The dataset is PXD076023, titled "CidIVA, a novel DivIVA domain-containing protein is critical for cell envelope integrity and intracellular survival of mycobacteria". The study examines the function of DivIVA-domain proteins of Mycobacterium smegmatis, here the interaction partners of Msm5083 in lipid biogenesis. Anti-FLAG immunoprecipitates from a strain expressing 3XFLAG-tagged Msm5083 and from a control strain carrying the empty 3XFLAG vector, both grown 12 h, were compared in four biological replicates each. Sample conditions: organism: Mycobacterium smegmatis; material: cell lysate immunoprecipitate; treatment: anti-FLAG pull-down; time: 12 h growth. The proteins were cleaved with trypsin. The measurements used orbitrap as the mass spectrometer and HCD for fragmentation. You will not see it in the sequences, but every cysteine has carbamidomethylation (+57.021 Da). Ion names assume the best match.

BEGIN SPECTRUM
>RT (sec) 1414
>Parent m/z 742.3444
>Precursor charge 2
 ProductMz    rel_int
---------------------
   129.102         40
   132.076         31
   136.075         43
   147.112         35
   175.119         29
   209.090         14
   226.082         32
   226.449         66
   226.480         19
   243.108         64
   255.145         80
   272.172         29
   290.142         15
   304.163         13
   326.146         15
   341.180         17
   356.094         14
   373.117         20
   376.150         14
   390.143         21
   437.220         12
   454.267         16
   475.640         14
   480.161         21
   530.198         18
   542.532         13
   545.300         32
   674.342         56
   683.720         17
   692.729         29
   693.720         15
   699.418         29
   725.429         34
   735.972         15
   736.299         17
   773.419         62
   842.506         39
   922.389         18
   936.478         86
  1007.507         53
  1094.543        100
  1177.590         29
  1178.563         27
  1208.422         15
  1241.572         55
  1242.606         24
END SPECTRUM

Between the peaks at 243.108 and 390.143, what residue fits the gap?
The peaks are 147.035 apart, matching methionine (M) with oxidation with residue mass 147.035.

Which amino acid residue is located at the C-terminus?
Arginine, R.

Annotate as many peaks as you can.
175.119: y1, 304.163: y2, 545.300: y4, 674.342: y5, 773.419: y6, 936.478: y7, 1007.507: y8, 1094.543: y9, 1241.572: y10, 243.108: b2, 390.143: b3, 1177.590: y10-CH4SO, 226.082: b2-NH3, 326.146: b3-CH4SO, 373.117: b3-NH3, 530.198: b5-H2O, 136.075: imm. Y

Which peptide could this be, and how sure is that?
NQM[Oxidation]SAYVELQER [0.99]

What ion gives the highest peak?
m/z 1094.543 corresponds to y9, i.e. the last 9 residues (SAYVELQER), charge 1+.

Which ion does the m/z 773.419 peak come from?
What appears at m/z 773.419 is y6, namely the last 6 residues (VELQER), charge 1+.